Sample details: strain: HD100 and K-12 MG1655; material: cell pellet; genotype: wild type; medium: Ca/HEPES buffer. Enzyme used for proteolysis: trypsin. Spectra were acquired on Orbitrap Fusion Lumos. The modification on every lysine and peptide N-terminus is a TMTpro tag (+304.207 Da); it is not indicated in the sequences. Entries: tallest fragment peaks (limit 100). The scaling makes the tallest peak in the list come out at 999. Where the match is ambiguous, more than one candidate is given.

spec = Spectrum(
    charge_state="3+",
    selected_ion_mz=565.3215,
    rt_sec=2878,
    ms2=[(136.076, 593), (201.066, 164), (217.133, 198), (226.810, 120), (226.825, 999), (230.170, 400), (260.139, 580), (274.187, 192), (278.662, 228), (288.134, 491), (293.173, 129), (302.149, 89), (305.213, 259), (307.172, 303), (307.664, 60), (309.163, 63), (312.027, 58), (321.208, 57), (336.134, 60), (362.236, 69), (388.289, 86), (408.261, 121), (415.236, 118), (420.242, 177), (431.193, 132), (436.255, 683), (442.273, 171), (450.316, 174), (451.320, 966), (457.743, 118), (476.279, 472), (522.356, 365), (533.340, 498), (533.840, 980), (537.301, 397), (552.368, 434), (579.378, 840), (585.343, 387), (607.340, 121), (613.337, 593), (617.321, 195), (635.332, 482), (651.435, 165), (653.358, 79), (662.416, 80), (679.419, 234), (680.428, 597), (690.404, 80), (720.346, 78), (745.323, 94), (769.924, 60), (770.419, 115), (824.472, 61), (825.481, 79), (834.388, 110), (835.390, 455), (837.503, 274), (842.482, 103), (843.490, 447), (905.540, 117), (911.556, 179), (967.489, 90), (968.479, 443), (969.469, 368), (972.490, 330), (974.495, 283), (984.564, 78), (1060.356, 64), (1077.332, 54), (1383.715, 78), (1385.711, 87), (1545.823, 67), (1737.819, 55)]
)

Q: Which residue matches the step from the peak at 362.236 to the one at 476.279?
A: The interval measures 114.043 and matches asparagine (N), residue mass 114.043.

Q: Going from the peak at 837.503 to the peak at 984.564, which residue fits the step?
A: The gap is 147.061, which matches phenylalanine (F), residue mass 147.068.

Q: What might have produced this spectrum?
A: GNHPFGEVTK (confident)

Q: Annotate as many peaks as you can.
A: {"302.149": "internal PFG", "305.213": "intact tag", "307.172": "b3²⁺", "362.236": "b1", "431.193": "internal PFGE", "451.320": "y1", "457.743": "b6²⁺", "476.279": "b2", "552.368": "y2", "585.343": "a3", "613.337": "b3", "651.435": "y3", "837.503": "y5", "984.564": "y6"}

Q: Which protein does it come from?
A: Uncharacterized protein (Bd1244, Q6MNK5), residues 189 to 198.